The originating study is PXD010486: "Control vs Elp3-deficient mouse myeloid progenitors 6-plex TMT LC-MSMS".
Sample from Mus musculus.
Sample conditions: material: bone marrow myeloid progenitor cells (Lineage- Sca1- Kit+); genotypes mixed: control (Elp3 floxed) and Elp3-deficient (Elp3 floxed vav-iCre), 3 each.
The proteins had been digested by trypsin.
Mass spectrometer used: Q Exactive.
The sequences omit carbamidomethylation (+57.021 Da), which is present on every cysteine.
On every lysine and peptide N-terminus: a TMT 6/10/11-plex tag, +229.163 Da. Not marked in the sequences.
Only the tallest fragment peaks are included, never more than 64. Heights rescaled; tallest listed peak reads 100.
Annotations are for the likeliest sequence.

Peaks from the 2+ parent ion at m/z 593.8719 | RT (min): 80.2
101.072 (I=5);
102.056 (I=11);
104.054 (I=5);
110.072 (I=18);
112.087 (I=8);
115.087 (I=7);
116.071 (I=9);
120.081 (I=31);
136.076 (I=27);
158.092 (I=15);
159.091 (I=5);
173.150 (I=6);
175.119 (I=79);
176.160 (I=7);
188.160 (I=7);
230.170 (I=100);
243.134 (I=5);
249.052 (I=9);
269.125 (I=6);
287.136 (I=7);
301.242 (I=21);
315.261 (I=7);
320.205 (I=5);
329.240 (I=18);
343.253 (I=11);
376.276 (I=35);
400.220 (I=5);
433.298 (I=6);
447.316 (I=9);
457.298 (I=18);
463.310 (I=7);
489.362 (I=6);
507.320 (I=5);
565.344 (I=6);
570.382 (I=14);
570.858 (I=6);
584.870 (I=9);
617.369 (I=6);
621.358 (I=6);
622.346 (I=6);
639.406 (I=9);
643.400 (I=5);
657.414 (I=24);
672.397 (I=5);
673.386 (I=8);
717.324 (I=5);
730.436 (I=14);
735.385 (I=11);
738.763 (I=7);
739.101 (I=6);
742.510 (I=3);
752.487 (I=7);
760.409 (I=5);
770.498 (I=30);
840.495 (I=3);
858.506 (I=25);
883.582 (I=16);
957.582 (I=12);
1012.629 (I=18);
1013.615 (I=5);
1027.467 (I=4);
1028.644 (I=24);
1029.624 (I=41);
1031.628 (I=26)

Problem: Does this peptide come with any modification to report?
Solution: None to report.

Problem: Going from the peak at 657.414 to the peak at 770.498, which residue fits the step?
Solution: Measured gap 113.084 versus residue mass 113.084: a match to leucine or isoleucine (L/I).

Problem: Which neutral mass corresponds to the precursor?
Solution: It is 1185.729 Da, since (m/z − 1.00728) × 2 gives that value.

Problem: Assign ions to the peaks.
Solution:
* 175.119 = y1 +R
* 617.369 = y5
* 858.506 = y7 +QL
* 329.240 = b1 +V
* 457.298 = b2 +Q
* 570.382 = b3 +L
* 657.414 = b4 +S
* 770.498 = b5 +L
* 883.582 = b6 +L
* 1012.629 = b7 +E
* 158.092 = y1-NH3
* 287.136 = y2-NH3
* 400.220 = y3-NH3
* 840.495 = y7-H2O
* 639.406 = b4-H2O
* 752.487 = b5-H2O
* 301.242 = a1
* 584.870 = precursor-H2O²⁺
* 101.072 = Q immonium
* 102.056 = E immonium
* 112.087 = R-NH3 immonium
* 230.170 = cleaved tag

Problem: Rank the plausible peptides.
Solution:
1. VQLSLLER (firm, 99%)

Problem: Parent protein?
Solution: Monofunctional C1-tetrahydrofolate synthase, mitochondrial (Mthfd1l, Q3V3R1), residues 397 to 404.